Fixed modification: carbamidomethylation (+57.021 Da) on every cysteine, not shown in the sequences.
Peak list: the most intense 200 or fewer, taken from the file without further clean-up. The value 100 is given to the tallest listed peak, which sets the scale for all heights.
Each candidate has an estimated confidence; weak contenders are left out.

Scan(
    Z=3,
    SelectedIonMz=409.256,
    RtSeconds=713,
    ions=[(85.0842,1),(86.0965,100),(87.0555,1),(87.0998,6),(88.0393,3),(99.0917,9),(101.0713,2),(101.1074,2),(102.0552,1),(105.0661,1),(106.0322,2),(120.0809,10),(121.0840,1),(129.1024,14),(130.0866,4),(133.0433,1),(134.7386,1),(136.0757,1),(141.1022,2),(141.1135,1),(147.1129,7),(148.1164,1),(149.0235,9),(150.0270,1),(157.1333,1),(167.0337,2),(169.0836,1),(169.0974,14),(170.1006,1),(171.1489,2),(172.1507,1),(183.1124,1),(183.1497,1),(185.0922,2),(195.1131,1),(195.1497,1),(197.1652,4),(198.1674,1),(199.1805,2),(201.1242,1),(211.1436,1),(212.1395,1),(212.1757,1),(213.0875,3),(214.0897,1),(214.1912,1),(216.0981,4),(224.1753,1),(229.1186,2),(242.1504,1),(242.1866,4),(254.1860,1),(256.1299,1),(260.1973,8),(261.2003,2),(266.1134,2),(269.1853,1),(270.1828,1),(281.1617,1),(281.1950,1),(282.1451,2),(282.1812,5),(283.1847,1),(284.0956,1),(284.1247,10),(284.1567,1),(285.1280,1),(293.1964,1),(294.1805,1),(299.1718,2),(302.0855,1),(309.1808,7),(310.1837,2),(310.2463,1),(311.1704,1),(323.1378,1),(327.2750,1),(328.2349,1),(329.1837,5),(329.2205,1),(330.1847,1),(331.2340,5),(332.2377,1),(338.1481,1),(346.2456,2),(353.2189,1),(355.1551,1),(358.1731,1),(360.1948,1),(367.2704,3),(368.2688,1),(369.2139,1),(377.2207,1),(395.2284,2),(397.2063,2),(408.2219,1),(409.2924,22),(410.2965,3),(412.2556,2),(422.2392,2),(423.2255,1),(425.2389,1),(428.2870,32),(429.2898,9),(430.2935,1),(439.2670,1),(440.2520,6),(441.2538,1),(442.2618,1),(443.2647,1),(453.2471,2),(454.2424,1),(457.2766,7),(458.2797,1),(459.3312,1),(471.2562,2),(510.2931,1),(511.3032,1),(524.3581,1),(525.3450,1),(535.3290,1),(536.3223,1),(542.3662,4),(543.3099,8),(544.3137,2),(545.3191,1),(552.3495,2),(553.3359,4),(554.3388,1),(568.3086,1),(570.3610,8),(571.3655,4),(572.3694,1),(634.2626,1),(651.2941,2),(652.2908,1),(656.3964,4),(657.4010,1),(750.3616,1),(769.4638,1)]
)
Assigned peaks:
147.1129 y1+
260.1973 y2+
331.2340 y3+
428.2870 y4+
543.3099 y5+
656.3964 y6+
242.1866 b2+
329.2205 b3+
457.2766 b4+
570.3610 b5+
129.1024 y1-H2O+
130.0866 y1-NH3+
224.1753 b2-H2O+
439.2670 b4-H2O+
440.2520 b4-NH3+
552.3495 b5-H2O+
553.3359 b5-NH3+
101.1074 a1+
214.1912 a2+
542.3662 a5+
141.1022 PA-CO internal
169.0974 PA internal
183.1124 LS-H2O internal
185.0922 DP-CO internal
201.1242 LS internal
213.0875 DP internal
216.0981 SQ internal
229.1186 ID internal
242.1504 QL internal
282.1812 PAI internal
284.1247 DPA internal
311.1704 LSQ-H2O internal
329.1837 LSQ internal
397.2063 IDPA internal
86.0965 Imm-L/I
88.0393 Imm-D
101.0713 Imm-Q
87.0998 Imm-L/I isotope
148.1164 y1+ isotope
170.1006 PA internal isotope
214.0897 DP internal isotope
261.2003 y2+ isotope
283.1847 PAI internal isotope
285.1280 DPA internal isotope
330.1847 LSQ internal isotope
332.2377 y3+ isotope
429.2898 y4+ isotope
430.2935 y4+ 2nd isotope
441.2538 b4-NH3+ isotope
458.2797 b4+ isotope
544.3137 y5+ isotope
545.3191 y5+ 2nd isotope
554.3388 b5-NH3+ isotope
571.3655 b5+ isotope
572.3694 b5+ 2nd isotope
657.4010 y6+ isotope
Candidate sequences:
#1 KLSQLIDPAIK (prob. 0.99)
PTMs: none; Chemical formula: C56H100N14O16; Calculated mass: 1224.7442 Da; Backbone bonds with an ion: 9 of 10; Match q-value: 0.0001; Measured neutral mass: 1224.746 Da

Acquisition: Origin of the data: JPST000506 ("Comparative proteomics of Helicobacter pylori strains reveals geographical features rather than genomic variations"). Recorded for this sample: organism: Helicobacter pylori. Cleavage enzyme: trypsin.